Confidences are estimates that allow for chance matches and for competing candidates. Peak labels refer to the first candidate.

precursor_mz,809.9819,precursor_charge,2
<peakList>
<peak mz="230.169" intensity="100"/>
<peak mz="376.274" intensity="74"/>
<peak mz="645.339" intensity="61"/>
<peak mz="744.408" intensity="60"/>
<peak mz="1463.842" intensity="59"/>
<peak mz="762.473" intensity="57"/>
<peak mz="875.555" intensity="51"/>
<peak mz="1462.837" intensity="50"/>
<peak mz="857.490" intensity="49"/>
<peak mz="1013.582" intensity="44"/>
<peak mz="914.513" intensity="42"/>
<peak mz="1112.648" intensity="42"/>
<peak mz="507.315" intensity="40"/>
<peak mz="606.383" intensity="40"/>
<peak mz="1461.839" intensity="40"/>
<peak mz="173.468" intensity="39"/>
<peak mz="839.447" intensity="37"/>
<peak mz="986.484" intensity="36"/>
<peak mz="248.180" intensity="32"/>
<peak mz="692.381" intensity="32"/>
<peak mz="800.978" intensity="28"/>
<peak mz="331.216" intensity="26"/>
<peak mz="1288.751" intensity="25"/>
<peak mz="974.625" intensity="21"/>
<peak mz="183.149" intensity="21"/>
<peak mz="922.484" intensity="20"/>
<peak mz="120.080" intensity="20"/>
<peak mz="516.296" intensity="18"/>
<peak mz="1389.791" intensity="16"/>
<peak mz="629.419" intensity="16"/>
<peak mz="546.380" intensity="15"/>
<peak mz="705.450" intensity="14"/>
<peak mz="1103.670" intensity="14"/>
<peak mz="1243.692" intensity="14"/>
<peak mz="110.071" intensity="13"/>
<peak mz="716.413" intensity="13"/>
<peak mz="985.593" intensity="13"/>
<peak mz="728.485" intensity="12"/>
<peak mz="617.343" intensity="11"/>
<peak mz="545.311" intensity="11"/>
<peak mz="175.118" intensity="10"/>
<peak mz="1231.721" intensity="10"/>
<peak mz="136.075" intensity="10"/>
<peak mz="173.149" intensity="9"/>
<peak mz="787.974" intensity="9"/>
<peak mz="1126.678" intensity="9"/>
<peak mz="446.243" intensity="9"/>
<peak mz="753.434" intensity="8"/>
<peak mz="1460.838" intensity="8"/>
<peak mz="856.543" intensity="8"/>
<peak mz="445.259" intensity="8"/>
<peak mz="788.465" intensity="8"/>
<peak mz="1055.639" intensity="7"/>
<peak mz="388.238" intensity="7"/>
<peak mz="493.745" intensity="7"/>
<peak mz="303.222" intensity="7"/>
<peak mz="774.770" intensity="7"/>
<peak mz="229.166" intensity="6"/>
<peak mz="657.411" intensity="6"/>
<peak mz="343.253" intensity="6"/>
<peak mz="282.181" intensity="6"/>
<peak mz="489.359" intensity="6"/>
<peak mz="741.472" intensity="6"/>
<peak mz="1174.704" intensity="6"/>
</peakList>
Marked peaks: 230.169 intact tag, 303.222 a1, 331.216 b1, 376.274 y1, 388.238 b2, 445.259 b3, 507.315 y2, 516.296 b4, 606.383 y3, 617.343 a5, 645.339 b5, 705.450 y4, 716.413 a6, 744.408 b6, 762.473 y5, 800.978 p-H2O++, 857.490 b7, 875.555 y6, 914.513 b8, 974.625 y7, 1013.582 b9, 1103.670 y8, 1112.648 b10, 1174.704 y9, 1231.721 y10, 1243.692 b11, 1288.751 y11
Top candidate: [+229.1629]-TGGAEVLGVVMK[+229.1629]
Confidence: almost certain
PTMs: a TMT 6/10/11-plex tag on the N-terminus and a TMT 6/10/11-plex tag on K12 | Elemental formula: C66[13C]8H129N15[15N]2O20S | Mass error: -2.3 ppm | Share of listed intensity explained: 58% | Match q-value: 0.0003 | From protein: TOG domain-containing protein (CTHT_0020330, G0S3A7) | Species: Chaetomium thermophilum | Precursor neutral mass: 1617.949 Da | Stretches of unproven order: none

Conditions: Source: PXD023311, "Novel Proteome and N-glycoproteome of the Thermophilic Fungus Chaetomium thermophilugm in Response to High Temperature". The sample was taken from Thermochaetoides thermophila. Recorded for this sample: strain: CGMCC 3.17990; material: mycelium; medium: CCM medium; time: 3 days growth; temperature: 30, 50 and 55 °C mixed in one TMT set; fraction: 13. Enzyme used for proteolysis: trypsin. The instrument in this experiment was Q Exactive Plus; ions were fragmented by HCD.